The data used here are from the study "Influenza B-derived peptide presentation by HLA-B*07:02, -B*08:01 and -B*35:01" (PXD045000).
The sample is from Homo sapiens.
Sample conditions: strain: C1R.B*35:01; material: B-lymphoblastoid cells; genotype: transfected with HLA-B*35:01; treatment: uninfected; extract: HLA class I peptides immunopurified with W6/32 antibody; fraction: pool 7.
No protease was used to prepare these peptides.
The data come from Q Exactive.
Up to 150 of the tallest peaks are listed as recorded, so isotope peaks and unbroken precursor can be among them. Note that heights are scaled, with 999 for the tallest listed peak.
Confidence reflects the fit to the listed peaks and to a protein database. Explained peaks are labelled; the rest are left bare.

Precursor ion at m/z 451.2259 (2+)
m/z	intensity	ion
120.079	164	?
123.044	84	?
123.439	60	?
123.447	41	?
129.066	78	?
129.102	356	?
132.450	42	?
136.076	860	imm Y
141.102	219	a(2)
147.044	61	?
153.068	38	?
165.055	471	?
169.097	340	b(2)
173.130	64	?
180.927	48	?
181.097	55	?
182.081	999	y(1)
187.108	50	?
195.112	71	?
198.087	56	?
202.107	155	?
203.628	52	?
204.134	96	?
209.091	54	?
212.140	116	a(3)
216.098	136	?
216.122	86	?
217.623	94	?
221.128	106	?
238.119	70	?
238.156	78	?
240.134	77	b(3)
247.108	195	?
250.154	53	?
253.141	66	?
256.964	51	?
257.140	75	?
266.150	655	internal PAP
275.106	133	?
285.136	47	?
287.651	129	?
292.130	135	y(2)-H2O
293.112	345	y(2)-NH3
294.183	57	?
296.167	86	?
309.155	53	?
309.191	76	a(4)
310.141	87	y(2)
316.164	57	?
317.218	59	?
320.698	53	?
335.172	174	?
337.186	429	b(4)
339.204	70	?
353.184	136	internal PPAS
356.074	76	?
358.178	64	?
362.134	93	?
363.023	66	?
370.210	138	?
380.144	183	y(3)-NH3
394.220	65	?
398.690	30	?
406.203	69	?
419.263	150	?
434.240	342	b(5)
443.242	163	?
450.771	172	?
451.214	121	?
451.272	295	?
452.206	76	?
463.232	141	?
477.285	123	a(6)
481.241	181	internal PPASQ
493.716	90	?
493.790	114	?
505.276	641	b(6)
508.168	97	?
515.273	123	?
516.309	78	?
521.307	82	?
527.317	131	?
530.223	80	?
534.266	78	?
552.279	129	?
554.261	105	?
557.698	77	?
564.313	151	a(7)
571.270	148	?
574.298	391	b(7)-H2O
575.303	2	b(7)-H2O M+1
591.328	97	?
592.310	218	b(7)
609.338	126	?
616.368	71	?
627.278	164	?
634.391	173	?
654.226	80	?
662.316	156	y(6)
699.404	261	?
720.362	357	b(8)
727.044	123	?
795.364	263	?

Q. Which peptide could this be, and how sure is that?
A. APAPPASQY, probability 0.95

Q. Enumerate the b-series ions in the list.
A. b2, b3, b4, b5, b6, b7 and b8.

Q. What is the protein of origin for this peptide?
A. Breast cancer anti-estrogen resistance protein 1 (BCAR1, P56945), residues 91 to 99.

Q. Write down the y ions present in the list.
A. y1, y2 and y6.

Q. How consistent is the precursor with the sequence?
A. Calculation gives m/z 451.2243, hence an error of +3.5 ppm.